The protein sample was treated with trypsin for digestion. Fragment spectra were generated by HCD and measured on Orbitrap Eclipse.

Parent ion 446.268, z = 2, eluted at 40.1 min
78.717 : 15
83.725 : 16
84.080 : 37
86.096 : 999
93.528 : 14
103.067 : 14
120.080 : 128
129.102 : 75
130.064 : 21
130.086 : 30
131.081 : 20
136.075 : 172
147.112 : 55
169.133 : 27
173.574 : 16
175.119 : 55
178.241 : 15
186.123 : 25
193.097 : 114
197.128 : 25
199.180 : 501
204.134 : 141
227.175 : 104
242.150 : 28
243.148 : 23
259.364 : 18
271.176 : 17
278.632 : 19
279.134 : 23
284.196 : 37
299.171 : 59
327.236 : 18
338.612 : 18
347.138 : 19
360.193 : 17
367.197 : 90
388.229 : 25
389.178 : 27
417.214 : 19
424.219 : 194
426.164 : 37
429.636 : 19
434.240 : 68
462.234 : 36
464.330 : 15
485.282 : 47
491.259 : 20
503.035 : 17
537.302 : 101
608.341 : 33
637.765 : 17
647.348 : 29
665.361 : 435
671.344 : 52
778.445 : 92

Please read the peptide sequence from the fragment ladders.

Since the precursor at m/z 446.268 has charge 2+, its neutral mass is 890.521 Da.

Start at 19.018 (water plus a proton) and follow the y series from the C-terminus:
y1 147.112: +128.094 = K
y2 204.134: +57.022 = G
y3 367.197: +163.063 = Y
y4 424.219: +57.022 = G
y5 537.302: +113.083 = L/I
y6 608.341: +71.039 = A
y7 665.361: +57.020 = G
y8 778.445: +113.084 = L/I
Delta mass, final y ion to intact peptide (MH+): 113.08 = L/I

From the N-terminus, the b series, with one proton (1.007) as its origin:
b2 227.175: +226.168 = tentatively L/I + L/I
b3 284.196: +57.021 = G

The peptide matched here is LLGALGYGK; its mass is calculated as 890.523 Da. Caveat: nothing in these steps tells L from I.

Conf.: 0.99
Identified fragments: [(84.080, "imm. K-NH3"), (86.096, "imm. L/I"), (129.102, "y1-H2O"), (130.086, "y1-NH3"), (136.075, "imm. Y"), (147.112, "y1"), (186.123, "y2-H2O"), (199.180, "a2"), (204.134, "y2"), (227.175, "b2"), (242.150, "int(LGA)"), (284.196, "b3"), (299.171, "int(GALG)"), (367.197, "y3"), (424.219, "y4"), (537.302, "y5"), (608.341, "y6"), (665.361, "y7"), (778.445, "y8")]